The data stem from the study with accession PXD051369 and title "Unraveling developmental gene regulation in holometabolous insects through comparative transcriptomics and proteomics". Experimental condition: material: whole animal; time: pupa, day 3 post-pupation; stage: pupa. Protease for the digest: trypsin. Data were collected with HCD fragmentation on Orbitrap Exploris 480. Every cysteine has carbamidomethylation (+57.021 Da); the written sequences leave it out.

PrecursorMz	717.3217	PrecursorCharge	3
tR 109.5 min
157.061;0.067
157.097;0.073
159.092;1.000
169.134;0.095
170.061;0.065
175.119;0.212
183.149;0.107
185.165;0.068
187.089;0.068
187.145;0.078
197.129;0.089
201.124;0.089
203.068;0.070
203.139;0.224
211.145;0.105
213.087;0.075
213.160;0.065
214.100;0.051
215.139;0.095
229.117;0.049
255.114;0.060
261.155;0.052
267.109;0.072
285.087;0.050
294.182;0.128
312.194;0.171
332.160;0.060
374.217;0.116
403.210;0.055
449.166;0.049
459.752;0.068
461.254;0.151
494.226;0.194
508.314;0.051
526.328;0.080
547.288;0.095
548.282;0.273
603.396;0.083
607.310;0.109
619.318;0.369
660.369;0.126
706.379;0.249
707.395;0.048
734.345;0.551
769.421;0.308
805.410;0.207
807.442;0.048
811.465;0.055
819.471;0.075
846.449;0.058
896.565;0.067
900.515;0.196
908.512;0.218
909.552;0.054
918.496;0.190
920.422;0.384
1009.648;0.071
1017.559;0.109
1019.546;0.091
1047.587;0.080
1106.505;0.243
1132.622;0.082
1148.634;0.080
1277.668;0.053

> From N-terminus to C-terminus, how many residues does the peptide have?
It contains 19 residues.

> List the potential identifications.
1. SDYTETFTVWWDASSGAAR 99%

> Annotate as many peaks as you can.
159.092 imm(W)
734.345 y8
920.422 y9
619.318 y7
548.282 y6
1106.505 y10
175.119 y1
374.217 y4
203.068 b2
449.166 b4-H2O